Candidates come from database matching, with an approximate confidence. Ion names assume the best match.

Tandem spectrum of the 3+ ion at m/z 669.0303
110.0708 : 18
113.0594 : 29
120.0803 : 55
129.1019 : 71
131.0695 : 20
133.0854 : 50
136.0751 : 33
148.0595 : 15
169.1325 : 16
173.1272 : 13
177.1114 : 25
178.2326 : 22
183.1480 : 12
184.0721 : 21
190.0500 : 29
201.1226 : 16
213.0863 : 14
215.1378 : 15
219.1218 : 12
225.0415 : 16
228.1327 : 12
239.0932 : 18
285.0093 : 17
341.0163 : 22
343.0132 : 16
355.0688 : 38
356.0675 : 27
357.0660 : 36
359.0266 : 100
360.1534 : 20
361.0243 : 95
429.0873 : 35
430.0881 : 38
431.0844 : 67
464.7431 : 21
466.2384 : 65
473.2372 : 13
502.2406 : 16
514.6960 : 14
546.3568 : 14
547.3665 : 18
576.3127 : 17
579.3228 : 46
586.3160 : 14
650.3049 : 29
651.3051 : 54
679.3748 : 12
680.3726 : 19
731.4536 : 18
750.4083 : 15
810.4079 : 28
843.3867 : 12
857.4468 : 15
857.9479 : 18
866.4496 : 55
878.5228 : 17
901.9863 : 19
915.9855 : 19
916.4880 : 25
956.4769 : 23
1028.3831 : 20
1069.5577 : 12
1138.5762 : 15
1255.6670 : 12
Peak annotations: [(679.37, "y6"), (750.41, "y7"), (201.12, "b2"), (843.39, "b7"), (956.48, "b8"), (1069.56, "b9"), (1255.67, "b11"), (866.45, "b15++"), (915.99, "b16++"), (1138.58, "b10-H2O"), (857.45, "b15-H2O++"), (173.13, "a2"), (136.08, "imm Y"), (857.95, "b15-H2O++ isotope"), (916.49, "b16++ isotope")]
What it could be: {"LSNEERNLLSVAYKNVVG": "90%"}
Formula: C87H145N25O29
Error: +2.5 ppm
Explained intensity: 17%
Precursor neutral mass: 2004.069 Da
Stretches of unproven order: L1-S2, N3-N7, S10-V11, Y13-N15, V17-G18

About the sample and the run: The sample material stems from Homo sapiens. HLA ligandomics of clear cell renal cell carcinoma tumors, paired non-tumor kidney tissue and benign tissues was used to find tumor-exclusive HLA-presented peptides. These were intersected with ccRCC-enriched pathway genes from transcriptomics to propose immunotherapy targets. The sample: material: tumor tissue; clinical group: clear cell renal cell carcinoma; extract: HLA class II peptides (Tü39 and L243 immunoprecipitation). Enzyme: none (no digestion step). Instrument = LTQ Orbitrap; fragmentation = HCD.